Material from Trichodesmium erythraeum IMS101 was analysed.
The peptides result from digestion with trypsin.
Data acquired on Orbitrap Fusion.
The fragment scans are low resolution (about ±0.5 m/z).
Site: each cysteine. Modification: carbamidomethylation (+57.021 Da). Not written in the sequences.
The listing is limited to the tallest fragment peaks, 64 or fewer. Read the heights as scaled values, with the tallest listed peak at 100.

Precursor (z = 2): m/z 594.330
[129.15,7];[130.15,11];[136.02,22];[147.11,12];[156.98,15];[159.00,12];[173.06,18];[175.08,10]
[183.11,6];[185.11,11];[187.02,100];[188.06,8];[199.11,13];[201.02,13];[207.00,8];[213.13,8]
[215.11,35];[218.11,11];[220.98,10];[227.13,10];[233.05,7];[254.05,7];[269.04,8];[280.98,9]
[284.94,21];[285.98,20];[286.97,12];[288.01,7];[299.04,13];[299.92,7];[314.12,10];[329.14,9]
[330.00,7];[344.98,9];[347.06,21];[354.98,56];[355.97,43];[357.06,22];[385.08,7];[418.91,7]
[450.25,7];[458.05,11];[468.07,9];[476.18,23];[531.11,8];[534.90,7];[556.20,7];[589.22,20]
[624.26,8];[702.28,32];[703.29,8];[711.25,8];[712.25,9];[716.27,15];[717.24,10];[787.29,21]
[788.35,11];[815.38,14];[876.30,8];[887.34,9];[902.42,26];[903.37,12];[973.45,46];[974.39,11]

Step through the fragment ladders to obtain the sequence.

The neutral mass is 1186.645 Da for the 2+ precursor at m/z 594.330.

y series | from C-terminus | start H2O + H+ (19.018):
y1 147.11: +128.09 = K/Q
y2 218.11: +71.00 = A
y3 347.06: +128.95 = E
y4 476.18: +129.12 = E
y5 589.22: +113.04 = L/I
y6 702.28: +113.06 = L/I
y7 815.38: +113.10 = L/I
y8 902.42: +87.04 = S
y9 973.45: +71.03 = A
Difference between MH+ and the last y ion: 214.20 = maybe D + V, or L/I + T; order not shown

b ladder, read from the N-terminal end, beginning with a proton (1.007):
b2 215.11: +214.10 = maybe D + V, or L/I + T; order not shown
b ion 712.25: +497.14 = residues left unassigned

Partial sequence: <gap 214.10>ASLLLEEA(K/Q). L stands for leucine or isoleucine, which have the same mass.

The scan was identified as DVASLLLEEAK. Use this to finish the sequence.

The gap of 214.10 is DV, calculated 214.095.
The whole peptide comes to 1186.645 Da, against 1186.645 measured.

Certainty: almost certain, 99%
Ion assignments: 147.11 = y1 | 218.11 = y2 | 347.06 = y3 | 476.18 = y4 | 589.22 = y5 | 702.28 = y6 | 815.38 = y7 | 902.42 = y8 | 973.45 = y9 | 215.11 = b2 | 712.25 = b7 | 129.15 = y1-H2O | 201.02 = y2-NH3 | 354.98 = b4-H2O | 468.07 = b5-H2O | 187.02 = a2 | 703.29 = y6+i | 903.37 = y8+i | 974.39 = y9+i